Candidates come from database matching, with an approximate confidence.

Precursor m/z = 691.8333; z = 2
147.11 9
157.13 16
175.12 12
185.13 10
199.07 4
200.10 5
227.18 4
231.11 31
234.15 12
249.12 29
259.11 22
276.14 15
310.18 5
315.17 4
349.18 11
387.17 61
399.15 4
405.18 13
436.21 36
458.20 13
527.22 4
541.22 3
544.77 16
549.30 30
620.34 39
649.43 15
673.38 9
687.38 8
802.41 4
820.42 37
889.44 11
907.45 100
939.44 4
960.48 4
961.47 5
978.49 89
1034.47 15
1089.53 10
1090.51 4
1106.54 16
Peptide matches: {"EFQASEAALSSSR": "high"}
Molecular formula: C57H91N17O23
Calculated monoisotopic mass: 1381.6474 Da
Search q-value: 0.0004
Source protein: Kinesin-like protein KIFC1 (Kifc1, Q5XI63)
Taxon: Rattus norvegicus
Neutral mass: 1381.652 Da
Ions assigned: {"157.13": "internal AL-CO", "175.12": "y(1)", "185.13": "internal AL", "200.10": "internal QA", "249.12": "a(2)", "259.11": "b(2)-H2O", "276.14": "internal FQ", "349.18": "y(3)", "387.17": "b(3)-H2O", "405.18": "b(3)", "436.21": "y(4)", "458.20": "b(4)-H2O", "544.77": "y(11)-H2O++", "549.30": "y(5)", "620.34": "y(6)", "802.41": "y(8)-H2O", "820.42": "y(8)", "889.44": "y(9)-H2O", "907.45": "y(9)", "960.48": "y(10)-H2O", "961.47": "y(10)-NH3", "978.49": "y(10)", "1034.47": "b(10)", "1089.53": "y(11)-NH3", "1106.54": "y(11)"}

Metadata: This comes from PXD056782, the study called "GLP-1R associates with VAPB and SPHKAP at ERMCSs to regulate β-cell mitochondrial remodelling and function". The analysed material came from Rattus norvegicus. Proteins were proteolysed with trypsin. Fragment spectra were generated by HCD and measured on Q Exactive.